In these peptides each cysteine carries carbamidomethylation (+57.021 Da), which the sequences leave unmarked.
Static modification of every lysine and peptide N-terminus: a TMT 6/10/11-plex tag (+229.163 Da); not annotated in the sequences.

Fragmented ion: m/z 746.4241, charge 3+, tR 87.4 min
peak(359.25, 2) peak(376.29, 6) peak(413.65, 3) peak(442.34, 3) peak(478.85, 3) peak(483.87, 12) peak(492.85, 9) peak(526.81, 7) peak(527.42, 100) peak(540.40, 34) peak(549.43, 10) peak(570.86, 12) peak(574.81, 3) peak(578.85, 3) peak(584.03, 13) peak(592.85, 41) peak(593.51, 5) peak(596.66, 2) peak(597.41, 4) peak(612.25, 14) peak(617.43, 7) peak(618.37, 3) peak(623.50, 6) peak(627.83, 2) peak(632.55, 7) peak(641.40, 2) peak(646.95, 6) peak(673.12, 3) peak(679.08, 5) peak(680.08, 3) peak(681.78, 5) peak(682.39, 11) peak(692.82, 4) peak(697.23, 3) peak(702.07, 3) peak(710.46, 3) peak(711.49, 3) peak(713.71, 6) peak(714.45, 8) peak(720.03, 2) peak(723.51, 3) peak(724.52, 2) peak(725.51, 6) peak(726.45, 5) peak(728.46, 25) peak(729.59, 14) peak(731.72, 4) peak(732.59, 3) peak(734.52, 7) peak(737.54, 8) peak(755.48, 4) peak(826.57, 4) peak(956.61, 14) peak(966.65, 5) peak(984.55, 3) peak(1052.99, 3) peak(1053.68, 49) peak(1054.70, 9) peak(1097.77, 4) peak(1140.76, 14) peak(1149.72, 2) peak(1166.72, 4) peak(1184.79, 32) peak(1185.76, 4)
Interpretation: QQVVAAGTLSPPGPEEAK (prob. 90%)
Modified residues: only the fixed ones; Error: +1.6 ppm; Explained intensity: 62%; Cleavages seen: 7 of 17; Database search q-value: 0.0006; Source protein: Inositol-trisphosphate 3-kinase B (ITPKB, P27987); Protein positions: 111-128; Organism: Homo sapiens; Order taken from the database: Q1-A5, G7-T8, P12-A17
Fragment ions:
y1: 376.29
b8^2+: 492.85
y8^2+: 527.42
b9-18^2+: 540.40
b9^2+: 549.43
y9^2+: 570.86
b10-18^2+: 584.03
b10^2+: 592.85
b5-18: 737.54
b5: 755.48
b6: 826.57
y7: 956.61
b8-18: 966.65
b8: 984.55
y8: 1053.68
y8 13C: 1054.70
b9: 1097.77
y9: 1140.76
b10: 1184.79
b10 13C: 1185.76

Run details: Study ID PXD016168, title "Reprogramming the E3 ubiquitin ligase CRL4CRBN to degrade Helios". The analysed material came from Homo sapiens. Experimental condition: run type: fraction series; strain: Jurkat; material: cells; health: T-cell acute lymphoblastic leukemia cell line; time: 4 hours; tmt channels: vehicle (DMSO) x3, ALV1 1 µM, ALV2 1 µM; fraction: 16. The proteins had been digested by trypsin. Fragmentation: CID; instrument: Orbitrap Fusion Lumos. Fragment m/z values are accurate only to about 0.5.